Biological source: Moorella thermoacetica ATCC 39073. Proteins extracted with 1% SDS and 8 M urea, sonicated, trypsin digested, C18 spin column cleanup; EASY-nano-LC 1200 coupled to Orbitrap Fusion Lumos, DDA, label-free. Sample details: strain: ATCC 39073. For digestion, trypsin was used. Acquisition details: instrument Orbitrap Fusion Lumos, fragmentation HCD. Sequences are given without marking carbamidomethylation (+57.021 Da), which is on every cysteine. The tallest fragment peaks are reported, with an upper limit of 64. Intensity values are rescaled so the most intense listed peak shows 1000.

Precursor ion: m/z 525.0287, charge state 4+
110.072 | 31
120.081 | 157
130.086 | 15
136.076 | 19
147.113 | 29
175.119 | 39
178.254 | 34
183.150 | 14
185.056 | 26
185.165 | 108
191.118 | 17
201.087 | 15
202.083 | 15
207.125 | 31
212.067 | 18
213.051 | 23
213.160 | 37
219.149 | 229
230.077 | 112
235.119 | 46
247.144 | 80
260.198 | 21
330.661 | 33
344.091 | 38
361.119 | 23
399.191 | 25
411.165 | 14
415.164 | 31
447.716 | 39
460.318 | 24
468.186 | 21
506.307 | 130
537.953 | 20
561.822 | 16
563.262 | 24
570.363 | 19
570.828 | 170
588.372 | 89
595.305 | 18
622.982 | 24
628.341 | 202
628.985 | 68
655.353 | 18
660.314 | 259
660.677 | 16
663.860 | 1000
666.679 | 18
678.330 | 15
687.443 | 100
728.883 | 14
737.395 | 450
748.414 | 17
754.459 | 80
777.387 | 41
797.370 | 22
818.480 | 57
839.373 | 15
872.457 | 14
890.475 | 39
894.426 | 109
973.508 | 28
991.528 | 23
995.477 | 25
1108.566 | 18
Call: VLTGDHGPLVLTPHPGEMAR (0.99)
Mods: none
Theoretical neutral mass: 2096.0837 Da
Mass error: +1.0 ppm
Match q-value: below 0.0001
Residues whose order the peaks leave open: G4-D5, H6-P8, G16-A19
What each peak is:
660.31  y6
894.43  y8
185.17  a2
628.99  y18^3+
777.39  b8
890.48  b9
175.12  y1
447.72  y8^2+
213.16  b2
330.66  y6^2+
415.16  int. PGEM
110.07  Imm-H
995.48  y9
399.19  y7^2+
563.26  y5
797.37  y7
537.95  y15^3+
595.31  y17^3+
666.68  y19^3+
1108.57  y10
411.17  int. TGDH
728.88  y14-18^2+
872.46  b9-18
Apparently also in the isolation window: DNMVQTVIK [z=2] - y1 147.11, b2 230.08, y2 260.20, b3 361.12, y5 588.37, y6 687.44, y7 818.48